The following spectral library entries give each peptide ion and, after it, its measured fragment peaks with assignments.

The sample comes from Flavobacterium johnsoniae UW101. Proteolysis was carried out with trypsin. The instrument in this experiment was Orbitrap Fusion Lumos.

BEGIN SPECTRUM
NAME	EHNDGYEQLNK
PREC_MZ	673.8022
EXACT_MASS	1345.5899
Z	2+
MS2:
249.098 [1.00] [b2-H2O]
267.109 [0.86] [b2]
1080.498 [0.83] [y9]
129.102 [0.57] [y1-H2O]
261.156 [0.52] [y2]
851.427 [0.52] [y7]
221.103 [0.50]
955.355 [0.50] [b8-H2O]
664.797 [0.39] [precursor-H2O^2+]
698.252 [0.32] [b6-H2O]
374.240 [0.30] [y3]
250.083 [0.29]
966.447 [0.29] [y8]
363.141 [0.27] [b3-H2O]
973.363 [0.26] [b8]
845.309 [0.26] [b7]
609.283 [0.26] [y10^2+]
147.113 [0.25] [y1]
631.343 [0.25] [y5]
1283.306 [0.23]
266.125 [0.21]
794.404 [0.21] [y6]
293.566 [0.19]
1075.254 [0.19]
226.119 [0.19]
398.533 [0.18]
166.061 [0.18]
478.169 [0.17] [b4-H2O]
231.818 [0.17]
720.874 [0.17]
356.196 [0.16] [int QLN]
489.268 [0.16]
260.836 [0.16]
205.807 [0.15]
223.376 [0.15]
273.777 [0.15]
153.236 [0.15]
216.403 [0.14]
150.702 [0.14]
END SPECTRUM
Confidence in the match: 99%

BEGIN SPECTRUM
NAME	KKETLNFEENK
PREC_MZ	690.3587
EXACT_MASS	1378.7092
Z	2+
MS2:
129.102 [1.00] [y1-H2O]
1123.525 [0.71] [y9]
994.480 [0.36] [y8]
261.155 [0.29] [y2]
1251.616 [0.27] [y10]
147.112 [0.25] [y1]
681.850 [0.23] [precursor-NH3^2+]
626.315 [0.23] [y10^2+]
257.196 [0.20] [b2]
780.345 [0.19] [y6]
1234.590 [0.18] [y10-NH3]
600.368 [0.18] [b5]
372.187 [0.15] [y3-H2O]
390.194 [0.14] [y3]
1233.611 [0.14] [b10]
955.418 [0.14]
893.429 [0.13] [y7]
286.138 [0.13]
226.118 [0.12]
178.208 [0.12]
1217.587 [0.12]
187.807 [0.12]
455.325 [0.12]
972.509 [0.11] [b8-H2O]
443.301 [0.11]
393.151 [0.11]
496.947 [0.11]
203.534 [0.10]
343.922 [0.10]
247.125 [0.10]
169.096 [0.10]
210.884 [0.09]
190.162 [0.09]
203.395 [0.09]
143.105 [0.07]
128.548 [0.07]
122.519 [0.07]
130.203 [0.07]
125.026 [0.07]
END SPECTRUM
Confidence in the match: 99%

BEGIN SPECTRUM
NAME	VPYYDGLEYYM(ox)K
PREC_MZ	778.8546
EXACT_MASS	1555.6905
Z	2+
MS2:
136.075 [1.00] [imm Y]
233.128 [0.94]
261.123 [0.68]
1134.517 [0.58] [y9-CH4SO iso1]
1034.448 [0.54] [y8]
873.448 [0.46]
1198.520 [0.46] [y9 iso1]
1133.513 [0.44] [y9-CH4SO]
970.450 [0.44] [y8-CH4SO]
186.087 [0.43]
1387.726 [0.43]
169.133 [0.42] [a2]
1197.520 [0.42] [y9]
1460.904 [0.39]
1296.579 [0.37] [y10-CH4SO]
1036.496 [0.36]
825.422 [0.36]
197.128 [0.35] [b2]
158.092 [0.33]
1356.188 [0.32]
587.130 [0.31]
294.148 [0.30] [y2]
1035.464 [0.28]
336.122 [0.27]
1147.929 [0.27]
685.315 [0.26] [y5-CH4SO]
727.835 [0.26]
175.119 [0.26]
147.112 [0.26] [y1]
1253.846 [0.26]
937.432 [0.25] [b8]
1422.067 [0.25]
338.643 [0.25]
1367.896 [0.25]
762.375 [0.25]
455.964 [0.24]
223.783 [0.24]
159.124 [0.23]
289.868 [0.21]
274.975 [0.21]
229.078 [0.21]
178.744 [0.21]
152.807 [0.18]
151.076 [0.18]
135.876 [0.16]
END SPECTRUM
Confidence in the match: 99%

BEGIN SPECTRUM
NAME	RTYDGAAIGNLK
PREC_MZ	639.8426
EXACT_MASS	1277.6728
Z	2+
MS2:
1019.489 [1.00] [b10]
129.102 [0.72] [y1-H2O]
735.341 [0.64] [b7]
147.112 [0.56] [y1]
905.448 [0.50] [b9]
631.330 [0.43] [precursor-NH3^2+]
848.427 [0.41] [b8]
536.247 [0.40] [b4]
1104.574 [0.38] [y11-H2O]
820.427 [0.31] [a8]
431.260 [0.28] [y4]
260.196 [0.26] [y2]
849.417 [0.22]
414.233 [0.19] [y4-NH3]
130.086 [0.17] [y1-NH3]
205.377 [0.17]
676.192 [0.17]
592.575 [0.16]
274.777 [0.16]
150.914 [0.15]
239.894 [0.15]
155.110 [0.15]
246.441 [0.15]
146.311 [0.14]
124.523 [0.14]
165.698 [0.14]
120.080 [0.12]
133.599 [0.12]
135.565 [0.12]
166.858 [0.12]
129.090 [0.11]
144.541 [0.11]
129.106 [0.11]
139.288 [0.11]
128.912 [0.10]
END SPECTRUM
Confidence in the match: 99%